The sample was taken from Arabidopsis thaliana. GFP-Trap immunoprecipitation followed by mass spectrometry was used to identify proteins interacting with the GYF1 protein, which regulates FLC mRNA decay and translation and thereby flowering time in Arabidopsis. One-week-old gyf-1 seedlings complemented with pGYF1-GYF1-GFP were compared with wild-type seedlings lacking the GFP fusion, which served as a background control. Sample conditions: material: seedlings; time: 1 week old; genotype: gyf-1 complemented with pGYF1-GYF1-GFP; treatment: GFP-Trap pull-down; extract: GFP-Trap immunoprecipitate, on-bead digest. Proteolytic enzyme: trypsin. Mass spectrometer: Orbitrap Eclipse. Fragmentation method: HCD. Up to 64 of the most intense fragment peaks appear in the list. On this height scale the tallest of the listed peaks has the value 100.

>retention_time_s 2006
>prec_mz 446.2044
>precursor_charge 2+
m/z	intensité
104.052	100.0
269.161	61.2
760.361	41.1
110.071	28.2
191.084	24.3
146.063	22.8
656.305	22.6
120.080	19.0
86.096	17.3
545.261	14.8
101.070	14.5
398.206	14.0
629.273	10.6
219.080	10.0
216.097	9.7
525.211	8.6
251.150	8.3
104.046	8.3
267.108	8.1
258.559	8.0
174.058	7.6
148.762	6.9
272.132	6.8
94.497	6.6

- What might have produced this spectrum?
  MSQFEHL (firm, 99%)

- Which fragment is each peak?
  imm(L/I) = 86.096 | imm(Q) = 101.070 | imm(M) = 104.052 | imm(H) = 110.071 | imm(F) = 120.080 | a2+ = 191.084 | SQ internal = 216.097 | b2+ = 219.080 | y2-H2O+ = 251.150 | EH internal = 267.108 | y2+ = 269.161 | y3+ = 398.206 | y5-NH3+ = 656.305 | y6+ = 760.361

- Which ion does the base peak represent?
  m/z 104.052: imm(M), the immonium ion of methionine.